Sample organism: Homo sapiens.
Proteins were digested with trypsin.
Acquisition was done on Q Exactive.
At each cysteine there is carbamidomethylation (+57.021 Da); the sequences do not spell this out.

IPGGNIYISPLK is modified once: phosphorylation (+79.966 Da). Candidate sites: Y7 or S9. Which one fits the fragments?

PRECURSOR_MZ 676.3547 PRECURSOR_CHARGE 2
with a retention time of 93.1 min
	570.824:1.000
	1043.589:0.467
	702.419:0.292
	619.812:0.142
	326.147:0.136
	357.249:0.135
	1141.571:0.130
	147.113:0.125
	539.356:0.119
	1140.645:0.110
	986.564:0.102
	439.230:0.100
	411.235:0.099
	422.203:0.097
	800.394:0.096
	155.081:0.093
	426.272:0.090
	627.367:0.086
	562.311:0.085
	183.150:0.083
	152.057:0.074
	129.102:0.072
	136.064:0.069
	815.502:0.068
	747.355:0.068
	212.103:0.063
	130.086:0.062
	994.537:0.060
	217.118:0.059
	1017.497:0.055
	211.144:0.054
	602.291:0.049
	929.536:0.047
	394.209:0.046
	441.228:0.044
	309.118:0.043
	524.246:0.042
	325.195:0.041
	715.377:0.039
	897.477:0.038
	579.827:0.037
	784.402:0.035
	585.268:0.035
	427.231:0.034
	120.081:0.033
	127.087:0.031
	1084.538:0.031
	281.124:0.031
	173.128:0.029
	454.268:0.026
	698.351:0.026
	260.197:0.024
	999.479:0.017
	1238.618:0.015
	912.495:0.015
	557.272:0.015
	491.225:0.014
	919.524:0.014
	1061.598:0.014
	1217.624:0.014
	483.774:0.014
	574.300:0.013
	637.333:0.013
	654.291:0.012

Answer: S9 (IPGGNIYIS[Phospho]PLK). y4+ at 524.246, y5+ at 637.333 and b7+ at 715.377 will fit S9 but will not fit Y7.

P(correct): 0.99
Peak annotations: y11-H3PO4++ = 570.824, y10-H3PO4+ = 1043.589, y6-H3PO4+ = 702.419, y11++ = 619.812, internal PGGN = 326.147, y3+ = 357.249, y10+ = 1141.571, y1+ = 147.113, y5-H3PO4+ = 539.356, y11-H3PO4+ = 1140.645, y9-H3PO4+ = 986.564, b5+ = 439.230, a5+ = 411.235, b5-NH3+ = 422.203, y6+ = 800.394, internal PG = 155.081, y4-H3PO4+ = 426.272, precursor-H3PO4++ = 627.367, a2+ = 183.150, y1-H2O+ = 129.102, y7-H3PO4+ = 815.502, internal PGG = 212.103, y1-NH3+ = 130.086, b10-H3PO4+ = 994.537, b2+ = 211.144, internal PGGNIY = 602.291, y8-H3PO4+ = 929.536, y4+ = 524.246, b7+ = 715.377, b9-H3PO4+ = 897.477, internal PG-CO = 127.087, y9+ = 1084.538, b7-NH3+ = 698.351, y2+ = 260.197, y11+ = 1238.618, internal IS[Phospho]PL = 491.225, y5+ = 637.333